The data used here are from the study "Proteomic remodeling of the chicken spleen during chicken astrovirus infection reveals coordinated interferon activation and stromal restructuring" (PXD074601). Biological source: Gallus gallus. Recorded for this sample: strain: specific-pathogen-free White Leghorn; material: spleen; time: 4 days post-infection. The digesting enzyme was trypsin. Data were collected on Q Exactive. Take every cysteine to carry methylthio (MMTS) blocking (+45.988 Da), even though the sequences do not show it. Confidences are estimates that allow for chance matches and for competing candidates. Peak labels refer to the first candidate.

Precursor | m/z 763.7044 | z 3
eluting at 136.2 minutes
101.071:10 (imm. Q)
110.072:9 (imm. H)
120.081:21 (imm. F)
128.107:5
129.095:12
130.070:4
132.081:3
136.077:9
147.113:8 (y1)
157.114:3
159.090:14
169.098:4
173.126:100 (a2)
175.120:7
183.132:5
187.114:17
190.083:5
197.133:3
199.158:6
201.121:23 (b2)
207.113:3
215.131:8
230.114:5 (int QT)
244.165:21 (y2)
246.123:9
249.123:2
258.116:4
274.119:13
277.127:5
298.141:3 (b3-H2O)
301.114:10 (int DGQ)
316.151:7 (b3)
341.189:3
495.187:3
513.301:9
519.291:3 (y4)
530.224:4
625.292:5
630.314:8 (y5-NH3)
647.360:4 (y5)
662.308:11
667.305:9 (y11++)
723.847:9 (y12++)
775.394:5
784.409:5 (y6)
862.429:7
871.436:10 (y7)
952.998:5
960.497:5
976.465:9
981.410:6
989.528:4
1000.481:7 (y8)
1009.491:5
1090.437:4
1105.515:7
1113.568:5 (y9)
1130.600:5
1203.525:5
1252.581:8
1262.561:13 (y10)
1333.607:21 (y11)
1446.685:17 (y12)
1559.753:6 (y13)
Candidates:
1. SIDGQQTIIACIESHQFQPK (confidence 99%)
Modified residues: only the fixed ones
Formula: C98H157N27O32S2
Precursor error: -0.7 ppm
Share of listed intensity explained: 57%
Order taken from the database: S1-I2, G4-T7, F17-Q18
Likely interfering peptide: SWFENSICPIQR (2+, m/z 763.35): y1 175.120, b2 274.119, y5 662.308, y6 775.394, y7 862.429, y8 976.465, y9 1105.515, y10 1252.581